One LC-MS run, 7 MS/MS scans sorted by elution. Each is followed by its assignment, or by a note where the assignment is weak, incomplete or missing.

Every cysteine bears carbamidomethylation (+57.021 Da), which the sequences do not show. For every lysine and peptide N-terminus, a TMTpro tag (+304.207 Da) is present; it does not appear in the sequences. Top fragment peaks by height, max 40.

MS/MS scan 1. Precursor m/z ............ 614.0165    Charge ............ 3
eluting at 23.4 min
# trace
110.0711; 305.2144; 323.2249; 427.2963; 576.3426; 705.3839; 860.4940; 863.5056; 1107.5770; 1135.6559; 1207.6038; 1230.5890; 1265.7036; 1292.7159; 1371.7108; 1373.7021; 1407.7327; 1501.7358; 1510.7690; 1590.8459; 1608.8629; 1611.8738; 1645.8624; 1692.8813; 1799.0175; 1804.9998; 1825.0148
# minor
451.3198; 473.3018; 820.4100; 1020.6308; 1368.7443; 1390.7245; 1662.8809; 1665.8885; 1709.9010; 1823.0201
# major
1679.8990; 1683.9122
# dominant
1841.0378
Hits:
  RDEDKDK with a sodium ion in place of a proton (+21.982 Da); the site is not settled, tentative
Peak labels:
mz,ion
820.4100,b4
1020.6308,y3
451.3198,y1
576.3426,b2
1371.7108,b6-H2O
305.2144,cleaved tag
1135.6559,y4
705.3839,b3

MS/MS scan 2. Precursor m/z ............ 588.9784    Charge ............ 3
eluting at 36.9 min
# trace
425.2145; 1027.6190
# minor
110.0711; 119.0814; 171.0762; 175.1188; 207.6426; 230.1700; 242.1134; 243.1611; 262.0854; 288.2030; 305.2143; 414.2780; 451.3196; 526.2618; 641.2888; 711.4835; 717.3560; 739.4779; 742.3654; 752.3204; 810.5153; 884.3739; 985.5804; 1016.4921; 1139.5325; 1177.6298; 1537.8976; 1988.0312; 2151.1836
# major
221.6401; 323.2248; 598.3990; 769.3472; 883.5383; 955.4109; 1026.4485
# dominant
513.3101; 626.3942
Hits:
  HALLAADQDTSYR, firm
Chemical formula: C70[13C]7H122N20[15N]2O25 | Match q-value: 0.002 | Cleavage: one end was not made by the enzyme
Peak labels:
mz,ion
513.3101,b2
626.3942,b3
1026.4485,y9
221.6401,b1 2+
955.4109,y8
769.3472,y6
598.3990,a3
526.2618,y4
884.3739,y7
110.0711,immonium H
739.4779,b4
1139.5325,y10
175.1188,y1
641.2888,y5
752.3204,y6-NH3
305.2143,cleaved tag
810.5153,b5
414.2780,a1
711.4835,a4
425.2145,y3

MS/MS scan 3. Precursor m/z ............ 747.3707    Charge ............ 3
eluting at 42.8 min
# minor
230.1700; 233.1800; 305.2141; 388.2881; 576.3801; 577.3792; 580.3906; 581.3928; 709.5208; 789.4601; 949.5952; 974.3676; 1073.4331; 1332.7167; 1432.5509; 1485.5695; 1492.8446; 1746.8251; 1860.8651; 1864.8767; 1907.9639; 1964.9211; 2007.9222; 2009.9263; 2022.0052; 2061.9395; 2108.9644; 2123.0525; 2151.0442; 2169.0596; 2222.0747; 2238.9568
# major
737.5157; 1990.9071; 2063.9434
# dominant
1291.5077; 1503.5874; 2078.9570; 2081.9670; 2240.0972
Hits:
  KPDSMVTNSSTENEA + a sodium ion in place of a proton (+21.982 Da) (site open), good
Peak labels:
mz,ion
1291.5077,y12
1503.5874,y14
2240.0972,p
737.5157,b1
949.5952,b3
709.5208,a1
974.3676,y9
305.2141,cleaved tag
1485.5695,y14-H2O
2022.0052,b13
1073.4331,y10
2123.0525,a14
1907.9639,b12
2151.0442,b14

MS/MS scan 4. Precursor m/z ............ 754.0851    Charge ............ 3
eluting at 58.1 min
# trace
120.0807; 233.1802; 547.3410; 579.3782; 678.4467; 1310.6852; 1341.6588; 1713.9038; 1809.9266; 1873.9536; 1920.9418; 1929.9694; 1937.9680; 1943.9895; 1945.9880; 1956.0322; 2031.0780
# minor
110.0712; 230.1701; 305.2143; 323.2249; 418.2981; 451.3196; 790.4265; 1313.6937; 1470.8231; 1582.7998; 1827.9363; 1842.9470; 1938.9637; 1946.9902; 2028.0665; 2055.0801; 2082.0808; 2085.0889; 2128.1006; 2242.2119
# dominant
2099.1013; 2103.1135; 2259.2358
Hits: no peptide assigned

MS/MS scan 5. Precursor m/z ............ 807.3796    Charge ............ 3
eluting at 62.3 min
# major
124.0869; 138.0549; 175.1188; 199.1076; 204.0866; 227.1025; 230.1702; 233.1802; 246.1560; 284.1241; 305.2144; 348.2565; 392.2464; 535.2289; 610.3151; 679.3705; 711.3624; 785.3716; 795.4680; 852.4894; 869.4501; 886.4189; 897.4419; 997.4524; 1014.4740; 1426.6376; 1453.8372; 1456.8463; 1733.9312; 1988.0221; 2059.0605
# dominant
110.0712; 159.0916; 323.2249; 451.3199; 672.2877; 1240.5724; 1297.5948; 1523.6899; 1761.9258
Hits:
  SW(diox)TWPEGPEQTLHCEAR, good
Chemical formula: C99[13C]7H155N27[15N]2O34S | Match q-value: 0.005
Peak labels:
mz,ion
1297.5948,y11
110.0712,immonium H
672.2877,y5
1523.6899,y13
159.0916,immonium W
1240.5724,y10
886.4189,y7
392.2464,b1
897.4419,b4
305.2144,cleaved tag
785.3716,y6
711.3624,b3
1014.4740,y8
227.1025,PE internal
535.2289,y4
175.1188,y1
246.1560,y2
1426.6376,y12
284.1241,PEG internal
869.4501,a4
997.4524,y8-NH3
199.1076,PE-CO internal
610.3151,b2

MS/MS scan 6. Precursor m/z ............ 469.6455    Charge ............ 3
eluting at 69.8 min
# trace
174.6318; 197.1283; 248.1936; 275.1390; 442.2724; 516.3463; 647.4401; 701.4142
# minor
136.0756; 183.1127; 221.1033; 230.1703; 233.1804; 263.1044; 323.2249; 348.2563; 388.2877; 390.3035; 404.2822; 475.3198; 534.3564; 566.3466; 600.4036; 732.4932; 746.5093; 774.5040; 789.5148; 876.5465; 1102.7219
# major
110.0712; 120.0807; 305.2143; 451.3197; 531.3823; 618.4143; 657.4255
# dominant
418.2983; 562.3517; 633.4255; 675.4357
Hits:
  ILSGVVT(-h2o)K, good
Chemical formula: C53[13C]14H117N11[15N]4O16 | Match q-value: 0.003
Peak labels:
mz,ion
675.4357,b4
633.4255,y3
418.2983,b1
451.3197,y1
531.3823,b2
305.2143,cleaved tag
657.4255,b4-H2O
618.4143,b3
600.4036,b3-H2O
774.5040,b5
390.3035,a1
746.5093,a5
732.4932,y4
876.5465,y6
183.1127,VT(-h2o) internal
789.5148,y5
534.3564,y2
516.3463,y2-H2O
647.4401,a4

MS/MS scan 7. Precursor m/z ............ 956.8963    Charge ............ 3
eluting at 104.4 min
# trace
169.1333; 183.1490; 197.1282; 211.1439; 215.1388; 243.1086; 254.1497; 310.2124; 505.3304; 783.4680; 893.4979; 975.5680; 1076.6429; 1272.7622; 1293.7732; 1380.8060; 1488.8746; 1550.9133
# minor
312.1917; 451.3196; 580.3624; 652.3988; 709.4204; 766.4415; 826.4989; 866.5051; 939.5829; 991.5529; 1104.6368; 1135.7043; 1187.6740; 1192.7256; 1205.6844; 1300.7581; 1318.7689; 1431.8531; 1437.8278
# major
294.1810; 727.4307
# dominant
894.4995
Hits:
  SLFGGQPLTILGSTGPVLVFEK, firm
Chemical formula: C122[13C]14H220N26[15N]4O36 | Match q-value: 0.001 | Cleavage: one end was not made by the enzyme
Peak labels:
mz,ion
894.4995,b6
727.4307,y3
294.1810,PLT-H2O internal
826.4989,y4
1187.6740,b9-H2O
1205.6844,b9
1135.7043,y7
1300.7581,b10-H2O
1192.7256,y8
451.3196,y1
1104.6368,b8
580.3624,y2
939.5829,y5
766.4415,b5
652.3988,b3
709.4204,b4
312.1917,PLT internal
866.5051,a6
991.5529,b7
1437.8278,y11
1431.8531,b11
1318.7689,b10
169.1333,PV-CO internal
505.3304,b2
183.1490,PL-CO internal
197.1282,PV internal
310.2124,PVL internal
1488.8746,b12
1293.7732,y9
211.1439,PL internal
1550.9133,y12
1380.8060,y10
1076.6429,a8
254.1497,GPV internal
243.1086,GGQ internal
215.1388,LT internal

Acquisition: Sampled organism(s): Rattus norvegicus. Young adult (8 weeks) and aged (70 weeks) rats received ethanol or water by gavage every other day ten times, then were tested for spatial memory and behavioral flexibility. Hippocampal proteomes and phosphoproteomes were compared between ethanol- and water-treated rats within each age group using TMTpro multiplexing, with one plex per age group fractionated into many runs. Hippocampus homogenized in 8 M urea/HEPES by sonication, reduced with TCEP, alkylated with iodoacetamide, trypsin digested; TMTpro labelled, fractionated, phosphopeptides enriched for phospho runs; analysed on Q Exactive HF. Conditions of this sample: material: hippocampus; time: aged (70 weeks old at start); tmt mix: ethanol gavage and water gavage rats; fraction: 23. Digestion enzyme: trypsin. Which instrument? Q Exactive HF.